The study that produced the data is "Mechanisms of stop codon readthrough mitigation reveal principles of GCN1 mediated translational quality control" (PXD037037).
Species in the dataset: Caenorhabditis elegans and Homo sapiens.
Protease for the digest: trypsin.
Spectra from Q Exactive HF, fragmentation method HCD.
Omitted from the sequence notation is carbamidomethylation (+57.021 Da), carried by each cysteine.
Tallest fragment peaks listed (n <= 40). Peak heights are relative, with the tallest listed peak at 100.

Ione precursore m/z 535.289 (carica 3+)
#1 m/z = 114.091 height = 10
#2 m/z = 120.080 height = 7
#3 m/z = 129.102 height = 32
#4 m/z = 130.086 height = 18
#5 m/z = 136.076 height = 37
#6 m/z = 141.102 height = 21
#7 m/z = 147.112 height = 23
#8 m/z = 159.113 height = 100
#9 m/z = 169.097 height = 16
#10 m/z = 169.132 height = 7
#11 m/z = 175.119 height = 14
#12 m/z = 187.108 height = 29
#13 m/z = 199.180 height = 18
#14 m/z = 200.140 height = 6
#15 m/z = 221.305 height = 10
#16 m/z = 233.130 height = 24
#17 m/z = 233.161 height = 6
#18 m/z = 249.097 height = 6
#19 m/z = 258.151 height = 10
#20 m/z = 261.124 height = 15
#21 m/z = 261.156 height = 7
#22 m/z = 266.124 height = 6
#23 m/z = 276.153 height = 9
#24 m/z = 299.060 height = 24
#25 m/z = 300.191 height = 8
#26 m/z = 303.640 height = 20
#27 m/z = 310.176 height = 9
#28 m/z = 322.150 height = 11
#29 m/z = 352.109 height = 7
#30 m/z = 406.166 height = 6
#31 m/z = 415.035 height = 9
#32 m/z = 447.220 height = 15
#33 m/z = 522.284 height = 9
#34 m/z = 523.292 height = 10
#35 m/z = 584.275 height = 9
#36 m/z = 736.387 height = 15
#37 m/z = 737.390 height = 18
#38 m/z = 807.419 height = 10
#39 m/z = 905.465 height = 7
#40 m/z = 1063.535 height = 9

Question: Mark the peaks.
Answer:
147.112 → y1 +K
276.153 → y2 +E
447.220 → y4 +GN
584.275 → y5 +H
1063.535 → y9
187.108 → b2 +SV
300.191 → b3 +L
129.102 → y1-18
130.086 → y1-17
169.097 → b2-18
159.113 → a2

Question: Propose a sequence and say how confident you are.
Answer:
1. SVLLQHQLTHGNEK (0.99)

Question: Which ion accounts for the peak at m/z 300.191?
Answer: At m/z 300.191: b3, corresponding to the first 3 residues (SVL), charge 1+.

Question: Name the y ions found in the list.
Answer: y1, y2, y4, y5 and y9.

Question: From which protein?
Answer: Zinc finger protein 629 (ZNF629, Q9UEG4, Homo sapiens), residues 675 to 688.

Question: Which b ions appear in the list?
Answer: b2 and b3.